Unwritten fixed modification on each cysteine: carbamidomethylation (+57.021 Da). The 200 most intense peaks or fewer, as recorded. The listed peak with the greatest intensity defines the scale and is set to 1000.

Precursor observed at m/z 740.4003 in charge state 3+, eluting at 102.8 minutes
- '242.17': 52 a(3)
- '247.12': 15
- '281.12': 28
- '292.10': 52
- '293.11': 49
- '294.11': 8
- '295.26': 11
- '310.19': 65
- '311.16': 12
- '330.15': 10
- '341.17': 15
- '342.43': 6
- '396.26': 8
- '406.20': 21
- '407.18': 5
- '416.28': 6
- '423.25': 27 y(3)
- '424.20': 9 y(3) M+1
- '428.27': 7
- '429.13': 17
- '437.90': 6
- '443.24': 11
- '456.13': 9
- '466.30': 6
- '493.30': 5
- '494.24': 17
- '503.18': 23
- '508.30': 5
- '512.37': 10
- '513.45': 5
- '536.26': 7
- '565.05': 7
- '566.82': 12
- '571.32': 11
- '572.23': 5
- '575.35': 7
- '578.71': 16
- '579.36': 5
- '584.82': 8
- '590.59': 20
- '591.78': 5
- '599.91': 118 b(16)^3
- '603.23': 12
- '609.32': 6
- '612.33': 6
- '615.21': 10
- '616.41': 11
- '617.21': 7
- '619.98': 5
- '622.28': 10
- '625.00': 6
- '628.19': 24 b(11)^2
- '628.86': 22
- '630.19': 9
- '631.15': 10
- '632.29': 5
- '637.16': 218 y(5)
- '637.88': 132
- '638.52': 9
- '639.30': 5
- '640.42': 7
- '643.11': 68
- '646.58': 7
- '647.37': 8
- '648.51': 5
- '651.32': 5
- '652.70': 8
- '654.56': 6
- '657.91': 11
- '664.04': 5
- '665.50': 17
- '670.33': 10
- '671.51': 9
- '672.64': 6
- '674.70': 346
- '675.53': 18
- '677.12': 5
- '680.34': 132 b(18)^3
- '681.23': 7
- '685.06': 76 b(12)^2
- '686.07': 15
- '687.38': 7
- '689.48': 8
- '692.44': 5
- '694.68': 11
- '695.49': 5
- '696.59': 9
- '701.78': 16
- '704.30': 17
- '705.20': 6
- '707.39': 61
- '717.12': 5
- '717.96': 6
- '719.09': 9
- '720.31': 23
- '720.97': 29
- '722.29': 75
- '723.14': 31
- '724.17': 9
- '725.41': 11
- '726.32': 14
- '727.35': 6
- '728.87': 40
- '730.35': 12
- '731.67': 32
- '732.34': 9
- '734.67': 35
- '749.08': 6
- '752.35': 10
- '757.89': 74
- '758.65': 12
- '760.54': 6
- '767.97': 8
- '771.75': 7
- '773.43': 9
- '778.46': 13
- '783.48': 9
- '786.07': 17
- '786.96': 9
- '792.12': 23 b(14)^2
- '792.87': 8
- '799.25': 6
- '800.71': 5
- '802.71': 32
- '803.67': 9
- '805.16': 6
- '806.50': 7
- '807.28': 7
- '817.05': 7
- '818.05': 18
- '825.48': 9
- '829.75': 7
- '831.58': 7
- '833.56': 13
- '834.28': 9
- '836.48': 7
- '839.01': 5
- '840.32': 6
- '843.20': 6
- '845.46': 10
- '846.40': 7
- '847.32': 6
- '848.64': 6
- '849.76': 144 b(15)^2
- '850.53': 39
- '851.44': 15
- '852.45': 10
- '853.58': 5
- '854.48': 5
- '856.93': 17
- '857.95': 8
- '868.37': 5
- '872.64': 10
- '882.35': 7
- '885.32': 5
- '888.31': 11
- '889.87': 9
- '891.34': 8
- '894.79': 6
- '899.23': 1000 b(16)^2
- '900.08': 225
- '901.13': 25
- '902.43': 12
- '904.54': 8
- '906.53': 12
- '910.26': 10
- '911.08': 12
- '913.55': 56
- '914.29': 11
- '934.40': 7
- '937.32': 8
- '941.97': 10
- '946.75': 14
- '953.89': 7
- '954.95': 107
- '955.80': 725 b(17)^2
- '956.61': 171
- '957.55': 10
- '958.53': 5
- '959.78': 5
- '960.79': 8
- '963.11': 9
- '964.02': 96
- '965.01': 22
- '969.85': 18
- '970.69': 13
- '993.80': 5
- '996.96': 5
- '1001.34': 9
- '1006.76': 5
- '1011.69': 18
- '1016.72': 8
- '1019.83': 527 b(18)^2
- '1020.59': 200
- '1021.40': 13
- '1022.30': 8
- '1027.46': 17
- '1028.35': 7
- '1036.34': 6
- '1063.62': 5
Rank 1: VAVRREYPGQVLVDDVLQY
Certainty: very strong
Lower-ranked matches: none close
Mods: none; Molecular formula: C100H159N27O30; Theoretical neutral mass: 2218.1746 Da; Precursor mass error: +2.0 ppm; Intensity explained: 46%; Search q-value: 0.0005; Source protein: IgGFc-binding protein (FCGBP, Q9Y6R7); Stretches of unproven order: V1-V11, V13-D14

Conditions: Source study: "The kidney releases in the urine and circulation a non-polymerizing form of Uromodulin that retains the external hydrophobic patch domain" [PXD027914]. Origin (species): Homo sapiens. Recorded for this sample: method: Orbitrap Fusion Lumos, chymotrypsin digest, CID. Proteins were subjected to digestion with chymotrypsin. Fragmentation technique: CID. Fragment masses are of low resolution, good to about 0.5 m/z.